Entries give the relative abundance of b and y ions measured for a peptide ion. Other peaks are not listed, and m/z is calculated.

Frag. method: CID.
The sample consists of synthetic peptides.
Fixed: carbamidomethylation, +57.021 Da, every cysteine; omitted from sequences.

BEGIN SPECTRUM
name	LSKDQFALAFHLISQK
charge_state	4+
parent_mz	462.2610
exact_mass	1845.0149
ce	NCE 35
# ProductMz	Rel. Int.	label
181.605	1	y3 2+
222.626	1	b4 2+
238.147	1	y4 2+
242.482	1	y6 3+
275.171	1	y2
291.504	1	y7 3+
294.689	1	y5 2+
329.218	2	b3
352.878	8	y9 3+
360.190	8	b6 2+
362.203	7	y3
363.219	10	y6 2+
376.557	1	y10 3+
395.708	10	b7 2+
444.245	8	b4
457.919	1	b12 3+
468.266	1	y12 3+
472.272	29	y8 2+
487.769	1	b9 2+
495.614	1	b13 3+
506.609	1	y13 3+
524.624	1	b14 3+
528.814	63	y9 2+
561.303	3	b10 2+
564.332	43	y10 2+
567.310	1	b15 3+
578.318	100	y15 3+
588.372	14	y5
629.833	4	b11 2+
637.866	9	y11 2+
686.375	5	b12 2+
701.896	2	y12 2+
719.372	8	b6
725.430	5	y6
742.917	2	b13 2+
759.409	15	y13 2+
786.433	1	b14 2+
790.409	8	b7
823.457	1	y14 2+
850.462	1	b15 2+
872.499	2	y7
903.493	1	b8
943.536	1	y8
974.531	1	b9
1056.620	1	y9
1121.599	1	b10
1127.657	1	y10
1258.658	1	b11
1274.726	1	y11
1371.742	1	b12
END SPECTRUM

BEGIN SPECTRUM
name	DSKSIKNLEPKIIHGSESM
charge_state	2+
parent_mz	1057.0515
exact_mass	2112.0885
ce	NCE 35
# ProductMz	Rel. Int.	label
331.161	1	b3
366.133	1	y3
418.193	3	b4
453.165	1	y4
501.258	1	y9 2+
508.275	1	b9 2+
510.186	2	y5
531.277	6	b5
614.306	1	y11 2+
647.245	31	y6
659.372	7	b6
677.390	1	b12 2+
727.869	1	y13 2+
760.329	19	y7
773.415	6	b7
791.917	1	y14 2+
802.462	22	b14 2+
830.973	8	b15 2+
848.459	3	y15 2+
873.413	11	y8
874.489	10	b16 2+
886.499	12	b8
891.975	14	y16 2+
939.010	33	b17 2+
956.022	8	y17 2+
982.526	19	b18 2+
999.538	85	y18 2+
1001.508	6	y9
1015.542	60	b9
1098.561	100	y10
1112.595	1	b10
1227.604	18	y11
1240.690	6	b11
1340.688	16	y12
1353.774	14	b12
1454.731	30	y13
1466.858	32	b13
1582.826	18	y14
1603.917	6	b14
1660.938	1	b15
1695.910	4	y15
1747.970	1	b16
1782.942	3	y16
1911.037	1	y17
END SPECTRUM

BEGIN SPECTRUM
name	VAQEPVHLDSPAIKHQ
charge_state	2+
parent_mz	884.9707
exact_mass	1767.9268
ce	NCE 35
# ProductMz	Rel. Int.	label
284.135	25	y2
299.171	3	b3
412.230	19	y3
428.214	9	b4
448.235	1	y8 2+
495.256	1	b9 2+
525.267	9	b5
525.314	9	y4
573.307	9	y10 2+
587.299	1	b11 2+
596.352	4	y5
622.817	1	b12 2+
622.841	1	y11 2+
624.335	9	b6
671.367	49	y12 2+
679.359	1	b13 2+
693.404	30	y6
735.889	11	y13 2+
743.407	2	b14 2+
761.394	25	b7
780.436	86	y7
799.918	9	y14 2+
811.936	16	b15 2+
835.436	18	y15 2+
874.478	18	b8
895.463	15	y8
989.505	100	b9
1008.547	27	y9
1076.537	27	b10
1145.606	41	y10
1173.590	2	b11
1244.627	20	b12
1244.675	20	y11
1341.727	55	y12
1357.711	54	b13
1470.770	3	y13
1485.806	86	b14
1598.828	1	y14
1622.865	1	b15
END SPECTRUM

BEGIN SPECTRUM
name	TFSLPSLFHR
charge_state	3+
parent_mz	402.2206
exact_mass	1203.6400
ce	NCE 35
# ProductMz	Rel. Int.	label
156.593	1	y2 2+
175.119	1	y1
230.127	1	y3 2+
249.123	15	b2
286.669	1	y4 2+
312.178	1	y2
336.155	1	b3
378.711	18	y6 2+
435.253	3	y7 2+
449.239	1	b4
459.246	2	y3
478.769	100	y8 2+
515.771	1	b9 2+
546.292	1	b5
552.303	3	y9 2+
572.330	1	y4
633.324	1	b6
659.362	1	y5
746.408	1	b7
756.415	2	y6
869.499	1	y7
END SPECTRUM

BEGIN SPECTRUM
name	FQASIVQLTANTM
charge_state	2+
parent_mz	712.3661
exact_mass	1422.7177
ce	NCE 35
# ProductMz	Rel. Int.	label
251.106	6	y2
276.134	8	b2
347.171	12	b3
365.149	8	y3
434.203	6	b4
436.186	16	y4
537.234	81	y5
547.287	30	b5
646.356	54	b6
650.318	42	y6
774.414	34	b7
778.376	94	y7
877.445	58	y8
887.499	100	b8
988.546	43	b9
990.529	10	y9
1059.583	20	b10
1077.561	7	y10
1148.598	1	y11
1173.626	17	b11
1274.674	10	b12
1276.657	1	y12
END SPECTRUM

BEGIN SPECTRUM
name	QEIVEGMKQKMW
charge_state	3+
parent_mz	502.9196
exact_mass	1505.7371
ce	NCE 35
# ProductMz	Rel. Int.	label
205.097	31	y1
258.108	33	b2
371.193	46	b3
426.217	3	y6 2+
454.728	10	y7 2+
458.234	83	b8 2+
464.233	8	y3
470.261	25	b4
519.249	5	y8 2+
522.263	6	b9 2+
568.783	26	y9 2+
586.311	15	b10 2+
599.304	16	b5
625.325	55	y10 2+
651.831	33	b11 2+
656.325	2	b6
689.846	100	y11 2+
720.386	2	y5
787.365	3	b7
908.448	1	y7
915.460	1	b8
1043.519	2	b9
1136.559	1	y9
END SPECTRUM

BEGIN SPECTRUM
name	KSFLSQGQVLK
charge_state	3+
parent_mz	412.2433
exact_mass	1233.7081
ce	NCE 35
# ProductMz	Rel. Int.	label
147.113	8	y1
180.136	1	y3 2+
182.105	1	b3 2+
216.134	12	b2
238.647	1	b4 2+
244.166	20	y4 2+
260.197	6	y2
272.676	2	y5 2+
282.163	8	b5 2+
336.706	36	y6 2+
346.192	7	b6 2+
359.265	7	y3
363.203	10	b3
380.222	100	y7 2+
438.732	3	b8 2+
476.287	23	b4
487.324	13	y4
488.267	12	b9 2+
510.298	1	y9 2+
544.345	44	y5
563.319	53	b5
672.404	8	y6
691.377	2	b6
748.399	1	b7
759.436	1	y7
876.457	1	b8
975.526	1	b9
END SPECTRUM

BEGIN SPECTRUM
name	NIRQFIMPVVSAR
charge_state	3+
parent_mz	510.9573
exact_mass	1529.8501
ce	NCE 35
# ProductMz	Rel. Int.	label
167.098	2	y3 2+
175.119	4	y1
228.134	2	b2
246.156	3	y2
266.166	1	y5 2+
314.692	100	y6 2+
330.185	4	b5 2+
333.188	4	y3
380.213	30	y7 2+
384.235	3	b3
386.727	26	b6 2+
432.257	17	y4
452.247	61	b7 2+
500.773	8	b8 2+
531.325	7	y5
550.308	8	b9 2+
574.318	1	y10 2+
599.842	10	b10 2+
628.378	80	y6
643.358	16	b11 2+
652.369	23	y11 2+
659.362	9	b5
678.876	5	b12 2+
708.911	4	y12 2+
759.418	14	y7
772.446	17	b6
872.502	2	y8
903.487	34	b7
1019.571	1	y9
1285.708	1	b11
END SPECTRUM

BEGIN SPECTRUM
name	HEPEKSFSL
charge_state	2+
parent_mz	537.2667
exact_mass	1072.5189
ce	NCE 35
# ProductMz	Rel. Int.	label
219.134	3	y2
247.106	1	b4 2+
267.109	50	b2
291.168	1	y5 2+
311.153	1	b5 2+
354.669	1	b6 2+
364.162	1	b3
366.202	1	y3
404.216	1	y7 2+
428.203	4	b7 2+
468.737	1	y8 2+
471.719	6	b8 2+
493.204	3	b4
581.329	1	y5
621.299	3	b5
708.331	1	b6
710.372	1	y6
807.425	100	y7
855.400	3	b7
936.467	7	y8
942.432	1	b8
END SPECTRUM